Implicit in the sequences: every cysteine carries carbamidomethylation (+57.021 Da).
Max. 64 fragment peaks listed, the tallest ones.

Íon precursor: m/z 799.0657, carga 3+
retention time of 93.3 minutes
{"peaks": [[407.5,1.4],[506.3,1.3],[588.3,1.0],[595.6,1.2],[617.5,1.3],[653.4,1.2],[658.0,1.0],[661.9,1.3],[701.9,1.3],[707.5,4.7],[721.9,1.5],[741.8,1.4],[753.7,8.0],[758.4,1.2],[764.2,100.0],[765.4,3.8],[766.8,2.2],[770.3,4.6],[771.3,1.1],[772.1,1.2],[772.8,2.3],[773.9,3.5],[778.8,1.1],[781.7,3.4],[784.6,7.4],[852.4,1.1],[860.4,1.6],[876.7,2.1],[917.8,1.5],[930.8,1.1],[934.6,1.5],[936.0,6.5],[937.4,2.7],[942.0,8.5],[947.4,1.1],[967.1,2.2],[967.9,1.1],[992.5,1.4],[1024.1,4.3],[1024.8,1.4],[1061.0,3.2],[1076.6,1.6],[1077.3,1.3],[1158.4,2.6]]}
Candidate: STPPLAPTGMASGPFGGPQAQQAAR
Reliability: 60%
Explained peaks:
| m/z | ion |
|---|---|
| 764.2 | b17²⁺ |
| 876.7 | b19²⁺ |
| 967.1 | b21-H2O²⁺ |

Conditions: In terms of species, the sample is from Mus musculus. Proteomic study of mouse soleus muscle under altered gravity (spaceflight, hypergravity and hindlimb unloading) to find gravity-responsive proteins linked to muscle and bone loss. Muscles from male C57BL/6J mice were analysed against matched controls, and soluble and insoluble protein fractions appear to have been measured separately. Sample conditions: strain: C57BL/6J; material: soleus muscle; treatment: hypergravity. Digestion protease: trypsin. Source instrument: LTQ Orbitrap Elite. Fragments were measured at unit resolution, so match them within 0.5 m/z.